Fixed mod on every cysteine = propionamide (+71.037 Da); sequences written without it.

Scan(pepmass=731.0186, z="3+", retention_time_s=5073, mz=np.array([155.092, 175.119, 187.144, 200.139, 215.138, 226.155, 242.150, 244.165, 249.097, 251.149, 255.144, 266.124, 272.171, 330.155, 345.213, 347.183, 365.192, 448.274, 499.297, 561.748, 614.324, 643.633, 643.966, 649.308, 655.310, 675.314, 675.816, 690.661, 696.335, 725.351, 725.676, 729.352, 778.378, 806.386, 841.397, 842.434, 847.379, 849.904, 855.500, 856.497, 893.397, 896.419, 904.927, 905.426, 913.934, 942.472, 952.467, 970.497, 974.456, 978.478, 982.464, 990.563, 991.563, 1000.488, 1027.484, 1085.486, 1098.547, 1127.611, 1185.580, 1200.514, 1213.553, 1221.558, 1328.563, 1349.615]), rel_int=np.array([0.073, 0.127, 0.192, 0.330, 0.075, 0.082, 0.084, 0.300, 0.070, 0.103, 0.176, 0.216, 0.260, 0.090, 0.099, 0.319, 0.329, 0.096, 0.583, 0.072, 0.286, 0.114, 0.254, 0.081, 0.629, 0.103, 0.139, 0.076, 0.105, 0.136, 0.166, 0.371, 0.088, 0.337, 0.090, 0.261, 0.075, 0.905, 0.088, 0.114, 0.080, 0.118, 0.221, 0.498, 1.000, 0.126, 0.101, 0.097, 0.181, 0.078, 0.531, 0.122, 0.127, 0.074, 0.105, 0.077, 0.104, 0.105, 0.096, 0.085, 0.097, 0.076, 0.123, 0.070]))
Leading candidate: no confident match
Measured neutral mass: 2190.034 Da

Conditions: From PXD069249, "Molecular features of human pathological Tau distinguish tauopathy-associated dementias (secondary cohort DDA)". Species sampled: Homo sapiens. Conditions of this sample: material: brain tissue, Brodmann area 39; extract: sarkosyl-insoluble fraction; clinical group: progressive supranuclear palsy. For digestion, trypsin was used. Run on Q Exactive HF, fragmented with HCD.